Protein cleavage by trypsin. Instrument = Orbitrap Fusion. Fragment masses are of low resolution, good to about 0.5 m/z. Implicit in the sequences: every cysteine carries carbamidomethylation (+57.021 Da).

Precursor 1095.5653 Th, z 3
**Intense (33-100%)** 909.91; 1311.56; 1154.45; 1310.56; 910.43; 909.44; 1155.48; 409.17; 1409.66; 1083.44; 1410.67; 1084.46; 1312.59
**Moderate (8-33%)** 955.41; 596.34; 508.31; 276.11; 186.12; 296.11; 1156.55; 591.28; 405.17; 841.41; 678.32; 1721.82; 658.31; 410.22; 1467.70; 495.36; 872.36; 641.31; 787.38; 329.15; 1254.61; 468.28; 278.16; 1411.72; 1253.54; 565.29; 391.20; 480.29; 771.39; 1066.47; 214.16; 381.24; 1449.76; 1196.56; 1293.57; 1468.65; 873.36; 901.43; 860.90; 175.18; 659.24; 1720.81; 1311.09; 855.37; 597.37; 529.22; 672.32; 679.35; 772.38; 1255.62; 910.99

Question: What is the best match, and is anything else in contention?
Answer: NVDAEELTKPVAVTPPTLVGVAQNYSWETR, probability 0.99

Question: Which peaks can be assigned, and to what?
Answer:
175.18,y1
186.12,a2
214.16,b2
276.11,y2
296.11,y4^2+
329.15,b3
405.17,y3
529.22,b5
591.28,y4
641.31,b6-NH3
658.31,b6
678.32,y5
679.35,y5 iso1
771.39,b7
841.41,y6
855.37,b8-NH3
860.90,y15^2+
872.36,b8
873.36,b8 iso1
909.91,y16^2+
955.41,y7
1066.47,y8-NH3 or b21^2+
1083.44,y8
1084.46,y8 iso1
1154.45,y9
1155.48,y9 iso1
1196.56,b11
1253.54,y10
1293.57,y11-NH3
1310.56,y11
1409.66,y12
1410.67,y12 iso1
1449.76,b14-H2O
1467.70,b14
1468.65,b14 iso1
1720.81,y15

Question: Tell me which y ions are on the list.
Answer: y1, y2, y3, y4, y5, y6, y7, y8, y9, y10, y11, y12, y15 and y16.